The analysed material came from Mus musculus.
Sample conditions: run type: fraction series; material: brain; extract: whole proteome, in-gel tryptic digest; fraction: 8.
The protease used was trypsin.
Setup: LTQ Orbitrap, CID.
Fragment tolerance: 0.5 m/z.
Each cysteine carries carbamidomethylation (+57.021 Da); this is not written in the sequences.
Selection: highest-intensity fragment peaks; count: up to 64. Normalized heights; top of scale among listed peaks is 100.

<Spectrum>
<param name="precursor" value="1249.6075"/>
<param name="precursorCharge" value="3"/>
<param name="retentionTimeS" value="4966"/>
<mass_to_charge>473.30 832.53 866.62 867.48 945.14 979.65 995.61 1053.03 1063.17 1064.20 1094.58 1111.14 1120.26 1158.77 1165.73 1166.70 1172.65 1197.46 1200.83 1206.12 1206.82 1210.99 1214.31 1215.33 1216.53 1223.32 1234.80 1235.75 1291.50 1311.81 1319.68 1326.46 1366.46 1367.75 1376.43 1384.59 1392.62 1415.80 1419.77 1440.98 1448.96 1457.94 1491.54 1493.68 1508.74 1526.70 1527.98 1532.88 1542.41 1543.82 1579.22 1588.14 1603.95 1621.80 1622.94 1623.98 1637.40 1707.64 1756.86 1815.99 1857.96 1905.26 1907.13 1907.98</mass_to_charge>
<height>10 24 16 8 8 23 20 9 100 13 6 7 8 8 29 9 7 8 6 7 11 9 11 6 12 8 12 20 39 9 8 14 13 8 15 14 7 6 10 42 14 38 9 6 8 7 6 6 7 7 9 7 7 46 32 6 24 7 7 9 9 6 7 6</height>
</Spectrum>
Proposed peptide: HLDSSAAAIIDAPMDIPGLNLSQQEYYPYVYYK as its M+1 isotope [0.75] / HLDSSAAAIIDAPMDIPGLN[+0.9840]LSQQEYYPYVYYK [0.10]
A deamidated peptide is hard to tell from a heavier isotope of the unmodified one.
From protein: V-type proton ATPase subunit C 1 (Atp6v1c1, Q9Z1G3); Protein positions: 341-373; Protein's organism: Mus musculus
Ion assignments, assuming the first:
y3: 473.30
y6: 832.53
b9: 866.62
b9 isotope: 867.48
b19++: 945.14
b10: 979.65
y7: 995.61
y17++: 1063.17
b11: 1094.58
y8: 1158.77
b12: 1165.73
b12 isotope: 1166.70
a13: 1234.80
y21++: 1291.50
b26++: 1376.43
y23++: 1384.59
y10: 1415.80
y24++: 1440.98
b27-H2O++: 1448.96
b27++: 1457.94
b15: 1508.74
y11-NH3: 1526.70
y26++: 1532.88
y11: 1543.82
b29++: 1588.14
b16: 1621.80
b16 isotope: 1622.94
b30++: 1637.40
y14: 1857.96